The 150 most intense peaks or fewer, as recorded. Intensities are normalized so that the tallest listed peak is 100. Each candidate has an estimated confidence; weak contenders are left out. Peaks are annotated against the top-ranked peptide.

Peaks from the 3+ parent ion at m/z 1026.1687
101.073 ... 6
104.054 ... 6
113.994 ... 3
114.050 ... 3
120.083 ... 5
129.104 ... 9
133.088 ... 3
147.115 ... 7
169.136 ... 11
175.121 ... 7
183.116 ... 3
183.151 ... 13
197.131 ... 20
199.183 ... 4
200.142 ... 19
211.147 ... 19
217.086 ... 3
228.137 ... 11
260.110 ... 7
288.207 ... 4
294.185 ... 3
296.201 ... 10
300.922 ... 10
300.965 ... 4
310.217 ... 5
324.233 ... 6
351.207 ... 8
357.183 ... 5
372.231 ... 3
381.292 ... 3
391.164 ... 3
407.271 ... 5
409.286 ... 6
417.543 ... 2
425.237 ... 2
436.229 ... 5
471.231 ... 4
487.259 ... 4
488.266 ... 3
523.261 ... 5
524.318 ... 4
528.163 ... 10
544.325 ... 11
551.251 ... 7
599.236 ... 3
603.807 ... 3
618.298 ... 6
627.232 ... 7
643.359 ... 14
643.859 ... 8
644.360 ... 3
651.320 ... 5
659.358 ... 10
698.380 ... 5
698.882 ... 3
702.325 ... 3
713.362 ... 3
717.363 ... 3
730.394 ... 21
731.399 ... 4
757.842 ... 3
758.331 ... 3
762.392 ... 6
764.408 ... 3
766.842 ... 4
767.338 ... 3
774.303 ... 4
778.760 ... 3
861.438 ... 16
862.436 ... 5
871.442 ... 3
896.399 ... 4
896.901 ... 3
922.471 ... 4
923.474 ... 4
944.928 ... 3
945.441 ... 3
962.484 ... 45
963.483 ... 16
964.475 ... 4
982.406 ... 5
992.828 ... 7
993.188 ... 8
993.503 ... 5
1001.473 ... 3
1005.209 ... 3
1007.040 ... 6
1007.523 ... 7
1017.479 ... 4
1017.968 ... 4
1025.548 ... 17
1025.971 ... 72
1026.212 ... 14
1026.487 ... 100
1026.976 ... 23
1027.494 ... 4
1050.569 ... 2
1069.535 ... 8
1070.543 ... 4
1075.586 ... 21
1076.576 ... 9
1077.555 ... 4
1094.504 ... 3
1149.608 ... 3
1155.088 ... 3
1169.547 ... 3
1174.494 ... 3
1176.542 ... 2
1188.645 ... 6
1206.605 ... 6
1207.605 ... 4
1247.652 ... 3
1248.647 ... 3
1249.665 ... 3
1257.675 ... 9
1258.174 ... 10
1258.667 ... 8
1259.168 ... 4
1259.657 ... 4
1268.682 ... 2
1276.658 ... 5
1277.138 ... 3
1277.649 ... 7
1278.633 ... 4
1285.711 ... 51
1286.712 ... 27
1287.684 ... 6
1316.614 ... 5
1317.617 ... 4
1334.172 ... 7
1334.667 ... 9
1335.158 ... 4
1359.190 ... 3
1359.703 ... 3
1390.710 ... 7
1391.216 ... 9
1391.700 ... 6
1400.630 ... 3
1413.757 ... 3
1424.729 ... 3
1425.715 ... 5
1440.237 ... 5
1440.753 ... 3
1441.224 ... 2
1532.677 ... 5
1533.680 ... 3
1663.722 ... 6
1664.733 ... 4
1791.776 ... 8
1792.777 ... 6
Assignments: [(175.121, "y1 +R"), (288.207, "y2 +L"), (544.325, "y4 +QQ"), (659.358, "y5 +D"), (730.394, "y6 +A"), (861.438, "y7 +M"), (962.484, "y8 +T"), (1075.586, "y9 +I"), (1188.645, "y10 +L"), (1285.711, "y11 +P"), (643.359, "y11²⁺"), (1413.757, "y12 +Q"), (228.137, "b2 +NI"), (357.183, "b3 +E"), (471.231, "b4 +N"), (618.298, "b5 +F"), (717.363, "b6 +V"), (1169.547, "b10"), (1316.614, "b11 +F"), (702.325, "b12²⁺ +S"), (1532.677, "b13 +E"), (766.842, "b13²⁺"), (1663.722, "b14 +M"), (1791.776, "b15 +Q"), (896.399, "b15²⁺"), (944.928, "b16²⁺ +P"), (1001.473, "b17²⁺ +L"), (713.362, "y6-NH3"), (1268.682, "y11-NH3"), (698.380, "y12-H2O²⁺"), (764.408, "y13-NH3²⁺"), (757.842, "b13-H2O²⁺"), (758.331, "b13-NH3²⁺"), (200.142, "a2"), (183.151, "internal PL-CO"), (211.147, "internal PL"), (217.086, "internal SE"), (260.110, "internal MQ"), (324.233, "internal PLI"), (391.164, "internal ENF"), (101.073, "Imm-Q"), (104.054, "Imm-M"), (120.083, "Imm-F"), (643.859, "y11²⁺ iso1"), (644.360, "y11²⁺ iso2"), (698.882, "y12-H2O²⁺ iso1"), (731.399, "y6 iso1"), (767.338, "b13²⁺ iso1"), (862.436, "y7 iso1"), (896.901, "b15²⁺ iso1"), (963.483, "y8 iso1"), (1286.712, "y11 iso1"), (1317.617, "b11 iso1"), (1533.680, "b13 iso1"), (1664.733, "b14 iso1"), (1792.777, "b15 iso1")]
Proposed peptides:
#1 NIENFVADHEFSEMQPLITMADQQLR, 0.99
Chemical formula: C133H206N36O44S2 | Calculated monoisotopic mass: 3075.4430 Da | Precursor mass error: +13.4 ppm | Intensity explained: 41% | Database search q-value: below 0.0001 | Neutral mass: 3075.484 Da | Residues the ladder does not order: N1-I2, A7-E10

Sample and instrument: Conditions of this sample: material: bacterial cells; medium: meat simulation medium; time: exponential growth phase. Digest: trypsin. For these measurements the instrument was Q Exactive HF-X and fragmentation was done by HCD.